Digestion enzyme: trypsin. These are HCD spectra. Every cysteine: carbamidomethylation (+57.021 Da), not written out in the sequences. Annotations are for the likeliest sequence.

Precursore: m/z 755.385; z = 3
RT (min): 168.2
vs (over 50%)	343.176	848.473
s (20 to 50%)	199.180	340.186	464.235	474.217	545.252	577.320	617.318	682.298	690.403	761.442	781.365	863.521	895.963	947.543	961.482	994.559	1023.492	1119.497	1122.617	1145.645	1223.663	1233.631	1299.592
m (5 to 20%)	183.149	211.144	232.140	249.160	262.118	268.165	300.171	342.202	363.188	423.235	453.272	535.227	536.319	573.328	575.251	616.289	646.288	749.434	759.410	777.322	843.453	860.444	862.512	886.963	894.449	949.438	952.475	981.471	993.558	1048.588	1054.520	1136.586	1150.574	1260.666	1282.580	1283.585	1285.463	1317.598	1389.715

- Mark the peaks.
  343.18 (b2), 363.19 (y3), 464.24 (y4), 474.22 (b3), 545.25 (b4), 573.33 (y11²⁺), 577.32 (y5), 616.29 (b5), 690.40 (y6), 759.41 (y14²⁺), 761.44 (y7), 848.47 (y8), 860.44 (y16²⁺), 886.96 (y17-H2O²⁺), 895.96 (y17²⁺), 947.54 (y9), 952.48 (y18-H2O²⁺), 961.48 (y18²⁺), 1048.59 (y10), 1054.52 (y19²⁺), 1119.50 (b9), 1145.65 (y11), 1260.67 (y12), 1299.59 (b11-H2O), 1317.60 (b11), 1389.72 (y13)

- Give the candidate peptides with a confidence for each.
  (+43.01)-LWMAAMKEDPTVSALLTSEK, confident
Further peaks fit a co-eluting peptide: ATLTQMLNVIFTR (2+, m/z 754.43): 423.24 (y3), 536.32 (y4), 749.43 (y6), 862.51 (y7), 993.56 (y8)